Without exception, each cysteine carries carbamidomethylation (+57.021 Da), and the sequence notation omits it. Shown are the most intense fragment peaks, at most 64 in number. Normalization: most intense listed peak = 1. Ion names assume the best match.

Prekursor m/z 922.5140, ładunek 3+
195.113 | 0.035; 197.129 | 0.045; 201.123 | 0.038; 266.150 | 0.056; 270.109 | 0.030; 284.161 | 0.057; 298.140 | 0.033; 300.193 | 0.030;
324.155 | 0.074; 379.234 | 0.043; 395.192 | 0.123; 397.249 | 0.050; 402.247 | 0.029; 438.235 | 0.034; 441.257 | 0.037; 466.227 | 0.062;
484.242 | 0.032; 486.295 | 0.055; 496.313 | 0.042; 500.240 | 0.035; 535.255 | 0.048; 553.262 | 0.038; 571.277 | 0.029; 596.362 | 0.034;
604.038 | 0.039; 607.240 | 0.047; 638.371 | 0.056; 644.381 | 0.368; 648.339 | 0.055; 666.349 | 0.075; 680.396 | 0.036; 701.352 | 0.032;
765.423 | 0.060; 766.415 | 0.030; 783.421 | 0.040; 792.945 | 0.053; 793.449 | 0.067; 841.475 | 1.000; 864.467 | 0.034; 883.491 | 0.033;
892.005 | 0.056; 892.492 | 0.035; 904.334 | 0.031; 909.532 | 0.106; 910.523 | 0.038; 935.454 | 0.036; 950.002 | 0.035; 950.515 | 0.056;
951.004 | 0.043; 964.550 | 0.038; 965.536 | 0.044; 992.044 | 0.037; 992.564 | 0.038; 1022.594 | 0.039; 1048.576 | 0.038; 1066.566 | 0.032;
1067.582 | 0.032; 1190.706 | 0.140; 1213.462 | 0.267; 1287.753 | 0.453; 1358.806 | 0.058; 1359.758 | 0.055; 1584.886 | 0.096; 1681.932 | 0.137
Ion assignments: 402.247 y3, 638.371 y5, 909.532 y8, 1022.594 y9, 1190.706 y11, 1287.753 y12, 644.381 y12++, 1358.806 y13, 1584.886 y15, 792.945 y15++, 1681.932 y16, 841.475 y16++, 892.005 y17++, 992.044 y19++, 484.242 b5, 571.277 b6, 783.421 b8, 892.492 y8-NH3, 883.491 y17-NH3++, 270.109 b3-H2O, 466.227 b5-H2O, 553.262 b6-H2O, 666.349 b7-H2O, 765.423 b8-H2O, 864.467 b9-H2O, 965.536 b10-H2O, 1066.566 b11-H2O, 195.113 int(PP), 197.129 int(PV), 201.123 int(SI), 266.150 int(APP), 284.161 int(PVS), 298.140 int(PEA), 300.193 int(VSI), 324.155 int(PPE), 379.234 int(PPAL), 395.192 int(PPEA), 496.313 int(PVSIV), 793.449 y15++ iso1
Interpretation: EGTPVSIVVTTPPEAPPALGTLHVVQR
Confidence: high
Chemical formula: C124H205N33O38; Error: +2.8 ppm; Explained intensity: 76%; Bond coverage: 13 of 26; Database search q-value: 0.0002; From protein: Collagen alpha-1(VII) chain (COL7A1, Q02388); Protein positions: 852-878; Taxon: Homo sapiens; Observed mass: 2764.520 Da; Residues whose order the peaks leave open: E1-V5, I7-V8, V9-T10, P13-E14, P17-A18, G20-L22, H23-V24, V25-R27

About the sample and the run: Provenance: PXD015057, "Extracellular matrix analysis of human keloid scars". Taxon: Homo sapiens. The sample: material: dermis (de-epithelialized skin); extract: 0.5 M sodium chloride (loosely bound ECM fraction). Enzyme used for proteolysis: trypsin. Instrument | Q Exactive.